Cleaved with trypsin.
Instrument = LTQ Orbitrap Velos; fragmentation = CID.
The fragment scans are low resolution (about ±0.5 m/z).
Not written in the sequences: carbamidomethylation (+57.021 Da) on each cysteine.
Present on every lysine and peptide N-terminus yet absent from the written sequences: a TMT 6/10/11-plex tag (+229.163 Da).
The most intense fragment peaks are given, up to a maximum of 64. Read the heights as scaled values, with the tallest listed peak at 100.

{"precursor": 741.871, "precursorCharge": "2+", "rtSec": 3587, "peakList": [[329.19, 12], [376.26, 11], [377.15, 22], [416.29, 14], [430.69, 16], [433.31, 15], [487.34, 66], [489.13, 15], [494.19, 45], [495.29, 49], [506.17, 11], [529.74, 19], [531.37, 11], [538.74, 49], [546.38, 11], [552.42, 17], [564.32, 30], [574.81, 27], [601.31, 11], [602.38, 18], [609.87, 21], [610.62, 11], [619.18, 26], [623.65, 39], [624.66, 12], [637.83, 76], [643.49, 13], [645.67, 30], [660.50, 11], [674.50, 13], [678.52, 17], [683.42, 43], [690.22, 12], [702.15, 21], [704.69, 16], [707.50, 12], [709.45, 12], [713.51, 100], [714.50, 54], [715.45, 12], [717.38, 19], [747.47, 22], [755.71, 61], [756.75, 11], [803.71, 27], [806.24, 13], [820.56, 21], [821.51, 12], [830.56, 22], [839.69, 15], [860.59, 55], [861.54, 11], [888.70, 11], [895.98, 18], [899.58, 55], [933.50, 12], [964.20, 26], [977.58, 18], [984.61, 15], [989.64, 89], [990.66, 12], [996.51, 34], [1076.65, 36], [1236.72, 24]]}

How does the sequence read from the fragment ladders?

The precursor appears at m/z 741.871 with charge 2+; its neutral mass is 1481.727 Da.

Series: y; read from: C-terminus; start: water plus a proton (19.018):
y(n) 494.19: +475.17 = residues not identified by this step
y(n) 899.58: +405.39 = residues not identified by this step
y(n) 996.51: +96.93 = P
Remainder from the last y ion to MH+: 486.22 = a gap, perhaps A + W, or C(+57.02) + P, or E + Q, or R + T, after taking off the terminal +229.16

b series, reading in from the N-terminus, initial value a proton (1.007):
b1 329.19: +328.18 = V with the terminal +229.16
b2 416.29: +87.10 = S
b3 487.34: +71.05 = A
b5 747.47: +260.13 = a gap, perhaps E + M, or F + L/I, or L/I + M(+15.99), or P + Y
b6 860.59: +113.12 = L/I
b7 989.64: +129.05 = E
b8 1076.65: +87.01 = S
b9 1236.72: +160.07 = C(+57.02)
From the last b ion to the whole peptide (MH+, less water): 228.00 = a gap, perhaps D + L/I, or E + V, or M + P, or N + N

b 747.47 plus y 899.58 differs from the neutral mass plus two protons by 163.31 = Y

These steps get as far as VSAPYLESC(228.00 Da), leaving the gaps open. Any L could be I.

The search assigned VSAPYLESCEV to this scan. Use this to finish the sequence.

- EV: calculated 228.111, observed 228.00
Peptide mass: 1481.727 Da (calculated).

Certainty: firm, 99%
Matched peaks: y4 (494.19), y7 (899.58), y8 (996.51), b1 (329.19), b2 (416.29), b3 (487.34), b5 (747.47), b6 (860.59), b7 (989.64), b8 (1076.65), b9 (1236.72), b6 M+1 (861.54), b7 M+1 (990.66)